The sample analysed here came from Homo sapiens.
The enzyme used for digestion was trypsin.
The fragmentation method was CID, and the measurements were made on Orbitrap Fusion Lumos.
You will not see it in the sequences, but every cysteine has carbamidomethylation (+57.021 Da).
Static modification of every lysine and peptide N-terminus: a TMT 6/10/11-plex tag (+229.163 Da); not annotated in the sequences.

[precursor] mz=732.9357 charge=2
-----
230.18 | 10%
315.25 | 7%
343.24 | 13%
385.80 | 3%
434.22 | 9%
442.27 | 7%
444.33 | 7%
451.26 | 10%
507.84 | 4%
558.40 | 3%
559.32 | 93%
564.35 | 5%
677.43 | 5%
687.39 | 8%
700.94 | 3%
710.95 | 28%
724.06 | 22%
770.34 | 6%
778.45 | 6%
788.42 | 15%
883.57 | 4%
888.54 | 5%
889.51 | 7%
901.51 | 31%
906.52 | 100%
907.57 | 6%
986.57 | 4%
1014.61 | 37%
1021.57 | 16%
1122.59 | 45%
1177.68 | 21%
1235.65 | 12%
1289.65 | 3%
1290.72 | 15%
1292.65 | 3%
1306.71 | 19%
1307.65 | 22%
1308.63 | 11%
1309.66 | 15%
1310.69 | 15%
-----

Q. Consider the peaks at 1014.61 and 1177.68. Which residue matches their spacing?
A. Taking the difference yields 163.07, in agreement with tyrosine (Y), residue mass 163.06.

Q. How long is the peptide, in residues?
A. 10 residues.

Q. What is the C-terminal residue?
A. R, arginine.

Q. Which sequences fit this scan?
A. {"LTDQTLIYLR": "secure, 99%"}

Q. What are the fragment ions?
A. 315.25: a1, 343.24: b1, 451.26: y3, 559.32: b3, 564.35: y4, 677.43: y5, 687.39: b4, 788.42: b5, 888.54: y7-18, 889.51: y7-17, 901.51: b6, 906.52: y7, 1014.61: b7, 1021.57: y8, 1122.59: y9, 1177.68: b8, 1290.72: b9

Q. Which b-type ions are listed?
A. b1, b3, b4, b5, b6, b7, b8 and b9.

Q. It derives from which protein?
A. Lysine-specific demethylase 2A (KDM2A, Q9Y2K7), residues 1107 to 1116.